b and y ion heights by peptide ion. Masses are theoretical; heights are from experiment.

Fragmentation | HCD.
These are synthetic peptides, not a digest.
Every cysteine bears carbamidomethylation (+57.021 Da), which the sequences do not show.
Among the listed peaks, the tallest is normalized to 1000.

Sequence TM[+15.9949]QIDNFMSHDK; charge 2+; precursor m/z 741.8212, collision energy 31
pico 147.113 intens. 91 y(1)
pico 249.090 intens. 667 b(2)
pico 262.140 intens. 91 y(2)
pico 377.149 intens. 485 b(3)
pico 399.199 intens. 364 y(3)
pico 486.231 intens. 485 y(4)
pico 490.233 intens. 91 b(4)
pico 617.271 intens. 273 y(5)
pico 691.297 intens. 151 y(11)^2
pico 764.340 intens. 182 y(6)
pico 878.383 intens. 394 y(7)
pico 993.409 intens. 1000 y(8)
pico 1106.494 intens. 697 y(9)
pico 1234.552 intens. 515 y(10)

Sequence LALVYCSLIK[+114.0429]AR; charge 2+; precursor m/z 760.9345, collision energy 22
pico 175.119 intens. 80 y(1)
pico 185.128 intens. 90 b(2)
pico 246.156 intens. 130 y(2)
pico 298.213 intens. 350 b(3)
pico 397.281 intens. 290 b(4)
pico 488.294 intens. 240 y(3)
pico 560.344 intens. 120 b(5)
pico 562.798 intens. 110 y(8)^2
pico 601.378 intens. 190 y(4)
pico 612.332 intens. 190 y(9)^2
pico 668.874 intens. 330 y(10)^2
pico 704.392 intens. 100 y(11)^2
pico 714.462 intens. 70 y(5)
pico 720.375 intens. 70 b(6)
pico 801.494 intens. 270 y(6)
pico 807.407 intens. 50 b(7)
pico 920.491 intens. 100 b(8)
pico 961.525 intens. 460 y(7)
pico 1033.575 intens. 100 b(9)
pico 1124.588 intens. 1000 y(8)
pico 1223.656 intens. 200 y(9)
pico 1275.713 intens. 100 b(10)
pico 1336.741 intens. 40 y(10)
pico 1346.750 intens. 50 b(11)

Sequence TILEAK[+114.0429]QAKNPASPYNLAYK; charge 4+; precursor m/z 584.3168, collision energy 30
pico 147.113 intens. 140 y(1)
pico 215.139 intens. 980 b(2)
pico 310.176 intens. 190 y(2)
pico 328.223 intens. 140 b(3)
pico 381.213 intens. 150 y(3)
pico 434.732 intens. 930 y(7)^2
pico 457.266 intens. 80 b(4)
pico 478.248 intens. 120 y(8)^2
pico 494.297 intens. 110 y(4)
pico 528.303 intens. 50 b(5)
pico 549.319 intens. 40 b(9)^2
pico 562.293 intens. 80 y(10)^2
pico 606.341 intens. 250 b(10)^2
pico 608.340 intens. 340 y(5)
pico 619.314 intens. 110 y(11)^2
pico 690.386 intens. 60 b(12)^2
pico 707.376 intens. 40 y(18)^3
pico 733.902 intens. 50 b(13)^2
pico 770.441 intens. 30 b(6)
pico 771.404 intens. 370 y(6)
pico 782.910 intens. 40 y(14)^2
pico 868.456 intens. 1000 y(7)
pico 939.497 intens. 110 y(16)^2
pico 955.488 intens. 750 y(8)
pico 1026.526 intens. 50 y(9)
pico 1123.578 intens. 100 y(10)
pico 1237.621 intens. 40 y(11)

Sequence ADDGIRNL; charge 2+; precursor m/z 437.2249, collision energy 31
pico 132.102 intens. 140 y(1)
pico 187.071 intens. 490 b(2)
pico 302.098 intens. 50 b(3)
pico 402.246 intens. 350 y(3)
pico 515.330 intens. 150 y(4)
pico 572.352 intens. 950 y(5)
pico 687.378 intens. 1000 y(6)
pico 742.348 intens. 30 b(7)
pico 802.405 intens. 440 y(7)